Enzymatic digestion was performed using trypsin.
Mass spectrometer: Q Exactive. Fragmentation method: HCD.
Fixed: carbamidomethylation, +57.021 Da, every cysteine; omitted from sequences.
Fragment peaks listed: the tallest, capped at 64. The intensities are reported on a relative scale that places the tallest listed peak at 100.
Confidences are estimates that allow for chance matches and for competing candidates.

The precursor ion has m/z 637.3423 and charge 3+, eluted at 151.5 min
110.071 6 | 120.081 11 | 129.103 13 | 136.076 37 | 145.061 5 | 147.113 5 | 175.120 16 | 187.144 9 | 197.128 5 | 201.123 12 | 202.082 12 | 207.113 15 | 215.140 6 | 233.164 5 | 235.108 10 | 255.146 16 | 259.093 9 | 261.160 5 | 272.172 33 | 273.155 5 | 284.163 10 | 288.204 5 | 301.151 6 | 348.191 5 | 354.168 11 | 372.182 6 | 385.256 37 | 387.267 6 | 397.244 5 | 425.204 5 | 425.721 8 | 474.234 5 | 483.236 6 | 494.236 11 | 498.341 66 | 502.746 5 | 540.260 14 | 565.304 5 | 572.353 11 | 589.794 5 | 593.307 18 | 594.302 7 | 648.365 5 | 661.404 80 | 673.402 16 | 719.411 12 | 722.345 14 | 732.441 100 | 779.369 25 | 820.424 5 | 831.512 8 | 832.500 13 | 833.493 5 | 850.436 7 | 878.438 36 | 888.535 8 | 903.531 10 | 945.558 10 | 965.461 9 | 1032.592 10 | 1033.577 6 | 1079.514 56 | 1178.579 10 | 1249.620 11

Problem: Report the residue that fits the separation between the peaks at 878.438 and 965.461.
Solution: The distance between the peaks is 87.023, which fits the residue mass of serine (S), 87.032.

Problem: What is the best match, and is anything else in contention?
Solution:
* DLQHVEGVSGGVAYLIPR (99%)

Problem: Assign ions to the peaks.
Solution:
  175.12 y1
  272.17 y2
  385.26 y3
  498.34 y4
  661.40 y5
  732.44 y6
  831.51 y7
  888.54 y8
  945.56 y9
  1032.59 y10
  494.24 b4
  593.31 b5
  722.35 b6
  779.37 b7
  878.44 b8
  965.46 b9
  483.24 b9++
  1079.51 b11
  540.26 b11++
  1178.58 b12
  589.79 b12++
  1249.62 b13
  255.15 y2-NH3
  474.23 b9-H2O++
  502.75 b10-H2O++
  201.12 a2
  145.06 SG internal
  202.08 SGG internal
  207.11 AY-CO internal
  235.11 AY internal
  301.15 GVSG internal
  348.19 AYL internal
  110.07 Imm-H
  136.08 Imm-Y

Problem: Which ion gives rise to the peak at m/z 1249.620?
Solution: The signal at m/z 1249.620 is annotated b13: the first 13 residues (DLQHVEGVSGGVA), charge 1+.

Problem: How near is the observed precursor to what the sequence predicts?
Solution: A theoretical m/z of 637.3425 puts the error at -0.4 ppm.